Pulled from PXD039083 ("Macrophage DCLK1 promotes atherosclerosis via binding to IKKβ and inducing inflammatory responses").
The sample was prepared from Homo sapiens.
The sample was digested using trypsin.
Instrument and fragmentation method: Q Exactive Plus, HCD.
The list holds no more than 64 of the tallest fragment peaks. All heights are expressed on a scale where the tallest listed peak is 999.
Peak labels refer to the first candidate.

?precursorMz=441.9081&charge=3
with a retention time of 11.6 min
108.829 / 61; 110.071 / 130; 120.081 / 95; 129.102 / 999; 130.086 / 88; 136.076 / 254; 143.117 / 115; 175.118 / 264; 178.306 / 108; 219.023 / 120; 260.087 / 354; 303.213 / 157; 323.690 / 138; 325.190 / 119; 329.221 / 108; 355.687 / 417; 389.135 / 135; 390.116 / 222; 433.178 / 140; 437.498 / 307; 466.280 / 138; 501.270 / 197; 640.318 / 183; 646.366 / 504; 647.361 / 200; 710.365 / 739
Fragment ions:
- 175.12: y1 +R
- 303.21: y2 +K
- 466.28: y3 +Y
- 710.37: y5 +PM[Oxidation]
- 355.69: y5++
- 329.22: b3 +LKS
- 501.27: b5 +DG
- 646.37: y5-CH4SO
- 323.69: y5-CH4SO++
- 260.09: internal SDG
- 136.08: immonium Y
Sequences that fit:
1. LKSDGIPM[Oxidation]YKR 99%
Modified residues: oxidation on M8 | Bonds covered: 6 of 10 | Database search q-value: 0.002 | Precursor neutral mass: 1322.702 Da